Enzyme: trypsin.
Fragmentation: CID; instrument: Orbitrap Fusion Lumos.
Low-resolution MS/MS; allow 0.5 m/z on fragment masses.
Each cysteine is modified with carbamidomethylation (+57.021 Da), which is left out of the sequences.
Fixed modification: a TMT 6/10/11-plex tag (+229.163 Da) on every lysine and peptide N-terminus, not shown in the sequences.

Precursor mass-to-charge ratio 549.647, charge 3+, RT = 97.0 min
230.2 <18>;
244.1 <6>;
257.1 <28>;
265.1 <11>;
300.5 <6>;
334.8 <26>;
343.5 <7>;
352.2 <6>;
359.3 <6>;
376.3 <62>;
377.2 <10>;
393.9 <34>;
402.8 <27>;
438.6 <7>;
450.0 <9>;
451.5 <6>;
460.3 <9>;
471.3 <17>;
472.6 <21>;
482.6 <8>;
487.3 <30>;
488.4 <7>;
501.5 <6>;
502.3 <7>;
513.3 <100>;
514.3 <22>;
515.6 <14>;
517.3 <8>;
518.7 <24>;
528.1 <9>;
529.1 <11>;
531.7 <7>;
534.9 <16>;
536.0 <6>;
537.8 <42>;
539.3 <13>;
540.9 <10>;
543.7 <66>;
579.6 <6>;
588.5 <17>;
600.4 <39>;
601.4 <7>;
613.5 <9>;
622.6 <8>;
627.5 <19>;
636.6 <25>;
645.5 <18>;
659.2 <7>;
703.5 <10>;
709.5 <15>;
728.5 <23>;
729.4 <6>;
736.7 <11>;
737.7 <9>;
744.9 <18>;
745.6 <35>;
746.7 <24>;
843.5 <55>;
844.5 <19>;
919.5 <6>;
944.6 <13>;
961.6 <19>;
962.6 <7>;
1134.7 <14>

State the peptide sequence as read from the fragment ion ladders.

The neutral mass calculated from the precursor m/z 549.647 and charge 3+ is 1645.919 Da.

y series (read from the C-terminus; start 19.018, water plus a proton):
y1 376.3: +357.3 = K(+229.16)
y2 513.3: +137.0 = H
y? 703.5: +190.2 = a gap of unknown composition
y? 919.5: +216.0 = a gap that fits D + T, or E + S (order open)
MH+ exceeds the last y ion by 727.4, corresponding to a gap of unknown composition

b ladder from the N-terminus, baseline proton = 1.007:
b? 487.3: +486.3 = a gap that fits A + W, or C(+57.02) + P, or E + Q, or R + T, after taking off the terminal +229.16 (order open)
b? 600.4: +113.1 = L/I
b? 728.5: +128.1 = Q
b? 843.5: +115.0 = D
b? 944.6: +101.1 = T
b? 1134.7: +190.1 = a gap of unknown composition
Delta (MH+ - H2O - last b): 494.2 = a gap that fits H + K(+229.16) (order open)

So far the sequence reads (486.3 Da)LQDT(190.1 Da)HK, with masses in place of the unread parts. Read L as L or I.

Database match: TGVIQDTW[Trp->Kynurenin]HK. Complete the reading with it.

486.3 Da is [TMT6plex]-TGV, whose residues add up to 486.300.
190.1 Da is W[Trp->Kynurenin], whose residues add up to 190.074.
Its calculated mass is 1645.919 Da, and the precursor gives 1645.919.

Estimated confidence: fairly high, 90%
Explained peaks: 352.2 y3(2+), 359.3 y1-17, 376.3 y1, 377.2 y1 isotope, 402.8 y4(2+), 451.5 y5-18(2+), 460.3 y5(2+), 487.3 b3, 488.4 b3 isotope, 513.3 y2, 514.3 y2 isotope, 543.7 parent-18(3+), 600.4 b4, 601.4 b4 isotope, 627.5 b9-18(2+), 636.6 b9(2+), 659.2 y9(2+), 703.5 y3, 728.5 b5, 729.4 b5 isotope, 843.5 b6, 844.5 b6 isotope, 919.5 y5, 944.6 b7, 1134.7 b8